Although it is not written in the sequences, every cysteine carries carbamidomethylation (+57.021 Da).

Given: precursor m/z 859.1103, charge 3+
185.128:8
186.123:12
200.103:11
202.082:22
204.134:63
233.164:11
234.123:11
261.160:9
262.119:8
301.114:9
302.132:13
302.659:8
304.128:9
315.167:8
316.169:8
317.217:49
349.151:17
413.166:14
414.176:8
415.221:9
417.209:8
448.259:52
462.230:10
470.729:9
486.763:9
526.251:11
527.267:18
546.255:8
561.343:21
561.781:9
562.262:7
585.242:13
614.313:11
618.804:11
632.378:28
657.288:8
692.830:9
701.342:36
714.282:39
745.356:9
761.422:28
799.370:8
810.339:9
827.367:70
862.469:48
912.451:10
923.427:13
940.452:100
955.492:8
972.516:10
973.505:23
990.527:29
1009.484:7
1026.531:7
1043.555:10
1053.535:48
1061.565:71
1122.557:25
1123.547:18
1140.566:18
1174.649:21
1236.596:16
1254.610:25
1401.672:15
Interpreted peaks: {"204.134": "y2 +GK", "317.217": "y3 +L", "448.259": "y4 +M", "561.343": "y5 +L", "632.378": "y6 +A", "761.422": "y7 +E", "862.469": "y8 +T", "990.527": "y9 +Q", "1061.565": "y10 +A", "1174.649": "y11 +L", "301.114": "b3 +NGE", "585.242": "b5 +FH", "714.282": "b6 +E", "827.367": "b7 +I", "940.452": "b8 +L", "470.729": "b8++", "1053.535": "b9 +L", "527.267": "b9++", "1140.566": "b10 +S", "1254.610": "b11 +N", "1401.672": "b12 +F", "701.342": "b12++", "186.123": "y2-H2O", "972.516": "y9-H2O", "973.505": "y9-NH3", "486.763": "y9-H2O++", "1043.555": "y10-H2O", "810.339": "b7-NH3", "923.427": "b8-NH3", "1122.557": "b10-H2O", "1123.547": "b10-NH3", "561.781": "b10-H2O++", "1236.596": "b11-H2O", "618.804": "b11-H2O++", "692.830": "b12-NH3++", "799.370": "a7", "912.451": "a8", "185.128": "internal LA", "200.103": "internal AQ", "202.082": "internal SN", "233.164": "internal FL-CO", "234.123": "internal NF-CO", "261.160": "internal FL", "262.119": "internal NF", "302.132": "internal TEA", "315.167": "internal LSN", "316.169": "internal ALM", "349.151": "internal SNF", "414.176": "internal EFH", "415.221": "internal TEAL"}
Candidate: NGEFHEILLSNFLAQTEALMLGK - 99%
Theoretical neutral mass: 2574.3152 Da | Explained intensity: 90% | Bonds covered: 18 of 22 | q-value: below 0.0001 | Taxon: Echinococcus multilocularis | Order not fixed by the main ion series: N1-E3, F4-H5, G22-K23

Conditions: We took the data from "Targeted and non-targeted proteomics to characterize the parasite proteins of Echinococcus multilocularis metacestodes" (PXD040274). The biological source of the sample is Echinococcus multilocularis. Proteins were digested with trypsin. Fragmentation = HCD.